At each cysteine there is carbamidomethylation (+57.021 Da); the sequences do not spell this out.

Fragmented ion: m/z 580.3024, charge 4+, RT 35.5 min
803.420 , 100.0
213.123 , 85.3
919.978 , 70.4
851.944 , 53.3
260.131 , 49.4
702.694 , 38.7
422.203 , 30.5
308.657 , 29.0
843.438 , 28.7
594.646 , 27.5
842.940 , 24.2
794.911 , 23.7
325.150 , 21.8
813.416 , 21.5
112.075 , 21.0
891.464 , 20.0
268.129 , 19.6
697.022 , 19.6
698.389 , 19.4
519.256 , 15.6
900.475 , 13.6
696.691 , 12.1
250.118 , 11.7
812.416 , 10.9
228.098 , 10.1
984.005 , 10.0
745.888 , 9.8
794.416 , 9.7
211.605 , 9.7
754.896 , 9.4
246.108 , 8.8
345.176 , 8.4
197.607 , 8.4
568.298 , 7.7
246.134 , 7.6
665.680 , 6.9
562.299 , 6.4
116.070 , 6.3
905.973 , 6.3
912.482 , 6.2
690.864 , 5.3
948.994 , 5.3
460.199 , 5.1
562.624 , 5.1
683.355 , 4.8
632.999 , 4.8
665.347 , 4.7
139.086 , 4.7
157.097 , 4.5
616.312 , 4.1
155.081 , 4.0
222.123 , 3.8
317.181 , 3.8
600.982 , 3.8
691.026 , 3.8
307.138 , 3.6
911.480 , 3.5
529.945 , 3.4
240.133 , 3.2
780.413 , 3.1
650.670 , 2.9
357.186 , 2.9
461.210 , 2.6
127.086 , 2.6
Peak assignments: 803.42 y15 2+, 213.12 y2, 851.94 y16 2+, 702.69 b20 3+, 422.20 b4, 843.44 y16-NH3 2+, 794.91 y15-NH3 2+, 325.15 b3, 112.08 a1, 268.13 b2, 519.26 b5, 900.48 y17 2+, 250.12 b2-H2O, 754.90 y14 2+, 568.30 y16 3+, 665.68 y19 3+ M+1, 116.07 y1, 690.86 y13 2+, 948.99 y18 2+, 633.00 y18 3+, 665.35 y19 3+, 616.31 b6, 155.08 int GP, 307.14 b3-H2O, 240.13 a2, 127.09 int GP-CO
Candidates: {"(ac)-PQGPPPPPQGGRPHRPPQGQPP": "high"}
Calculated mass: 2317.1828 Da; Precursor mass error: -1.0 ppm; Source protein: Basic salivary proline-rich protein 3 (PRB3, Q04118); Taxon: Homo sapiens; Neutral mass: 2317.180 Da; Order taken from the database: P1-Q2, G10-Q20

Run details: This sample is of Homo sapiens origin. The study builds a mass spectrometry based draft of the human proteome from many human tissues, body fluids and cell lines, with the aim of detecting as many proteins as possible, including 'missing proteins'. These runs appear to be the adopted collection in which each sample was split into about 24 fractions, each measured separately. Peptide fragmentation: HCD.